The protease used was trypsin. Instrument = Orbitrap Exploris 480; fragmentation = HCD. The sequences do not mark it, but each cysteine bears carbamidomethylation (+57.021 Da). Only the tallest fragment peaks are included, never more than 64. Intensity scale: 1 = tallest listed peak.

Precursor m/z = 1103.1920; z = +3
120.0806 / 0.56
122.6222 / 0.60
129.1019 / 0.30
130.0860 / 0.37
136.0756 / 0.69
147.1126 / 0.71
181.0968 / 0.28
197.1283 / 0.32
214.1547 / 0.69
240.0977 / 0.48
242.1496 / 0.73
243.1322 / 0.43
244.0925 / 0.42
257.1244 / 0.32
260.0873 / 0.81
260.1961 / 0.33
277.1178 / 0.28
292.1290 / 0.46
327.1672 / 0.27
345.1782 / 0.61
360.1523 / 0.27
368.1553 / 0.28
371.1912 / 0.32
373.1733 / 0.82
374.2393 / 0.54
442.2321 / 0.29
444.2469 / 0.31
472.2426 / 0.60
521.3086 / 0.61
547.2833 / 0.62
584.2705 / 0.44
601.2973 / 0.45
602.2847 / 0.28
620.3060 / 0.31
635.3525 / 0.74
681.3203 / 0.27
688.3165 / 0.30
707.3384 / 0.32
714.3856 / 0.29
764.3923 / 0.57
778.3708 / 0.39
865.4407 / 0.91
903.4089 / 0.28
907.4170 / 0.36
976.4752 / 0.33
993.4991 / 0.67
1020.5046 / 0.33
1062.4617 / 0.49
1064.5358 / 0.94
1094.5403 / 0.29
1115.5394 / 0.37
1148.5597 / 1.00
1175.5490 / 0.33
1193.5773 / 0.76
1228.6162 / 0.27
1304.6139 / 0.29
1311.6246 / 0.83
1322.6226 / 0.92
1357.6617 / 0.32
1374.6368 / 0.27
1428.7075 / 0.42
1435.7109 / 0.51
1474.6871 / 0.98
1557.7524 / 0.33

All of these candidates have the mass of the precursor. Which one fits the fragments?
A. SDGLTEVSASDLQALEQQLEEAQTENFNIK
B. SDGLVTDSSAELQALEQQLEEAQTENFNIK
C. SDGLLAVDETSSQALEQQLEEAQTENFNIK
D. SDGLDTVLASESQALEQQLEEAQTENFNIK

Candidate B, SDGLVTDSSAELQALEQQLEEAQTENFNIK. Matching b and y ions: 17 for A, 19 for B, 16 for C and 17 for D.

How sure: very high, 99%
Annotated peaks: 120.0806 (immonium F) | 129.1019 (y1-H2O+) | 130.0860 (y1-NH3+) | 147.1126 (y1+) | 243.1322 (internal EL) | 244.0925 (internal EN) | 257.1244 (internal QQ) | 260.0873 (b3+) | 260.1961 (y2+) | 345.1782 (a4+) | 371.1912 (internal ELQ) | 373.1733 (b4+) | 374.2393 (y3+) | 442.2321 (internal AELQ) | 444.2469 (a5+) | 472.2426 (b5+) | 521.3086 (y4+) | 635.3525 (y5+) | 688.3165 (b7+) | 764.3923 (y6+) | 865.4407 (y7+) | 976.4752 (y8-NH3+) | 993.4991 (y8+) | 1062.4617 (b11+) | 1064.5358 (y9+) | 1175.5490 (b12+) | 1193.5773 (y10+) | 1304.6139 (y11-H2O+) | 1322.6226 (y11+) | 1374.6368 (b14+) | 1435.7109 (y12+)
Likely co-fragmented peptide: QIFETIYYGALEASCELAK [z=2] - 242.1496 (b2+) | 620.3060 (y5+) | 707.3384 (y6+) | 778.3708 (y7+) | 907.4170 (y8+) | 1020.5046 (y9+) | 1115.5394 (b9+) | 1148.5597 (y11+) | 1311.6246 (y12+) | 1428.7075 (b12+) | 1474.6871 (y13+)